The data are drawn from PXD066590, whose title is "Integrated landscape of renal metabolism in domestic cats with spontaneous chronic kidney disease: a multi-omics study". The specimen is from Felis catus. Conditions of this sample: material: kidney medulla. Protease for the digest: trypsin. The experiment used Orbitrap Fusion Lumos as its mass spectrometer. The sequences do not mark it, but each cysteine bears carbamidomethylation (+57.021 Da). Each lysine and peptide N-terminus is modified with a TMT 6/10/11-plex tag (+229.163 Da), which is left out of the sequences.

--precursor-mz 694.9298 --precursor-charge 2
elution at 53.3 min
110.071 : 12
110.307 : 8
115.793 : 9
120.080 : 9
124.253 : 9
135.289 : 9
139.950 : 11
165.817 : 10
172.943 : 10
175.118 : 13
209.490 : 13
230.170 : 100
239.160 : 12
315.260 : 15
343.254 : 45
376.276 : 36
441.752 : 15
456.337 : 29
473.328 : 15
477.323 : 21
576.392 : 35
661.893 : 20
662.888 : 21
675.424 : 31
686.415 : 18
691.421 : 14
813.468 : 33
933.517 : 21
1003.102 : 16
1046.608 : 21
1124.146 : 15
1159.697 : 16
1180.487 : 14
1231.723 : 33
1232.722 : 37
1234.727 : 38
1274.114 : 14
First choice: LIQNDVTK
Match confidence: 99%
Mods: only the fixed ones | Formula: C56[13C]8H111N13[15N]2O18 | Precursor mass error: +0.7 ppm | Explained intensity: 49% | Bond coverage: 6 of 7 | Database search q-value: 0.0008 | Taxon: Felis catus | Residues whose order the peaks leave open: Q3-N4
Peaks accounted for: 230.170 [intact tag], 315.260 [a1], 343.254 [b1], 376.276 [y1], 456.337 [b2], 477.323 [y2], 576.392 [y3], 686.415 [precursor-17(2+)], 691.421 [y4], 813.468 [b5], 933.517 [y6], 1046.608 [y7]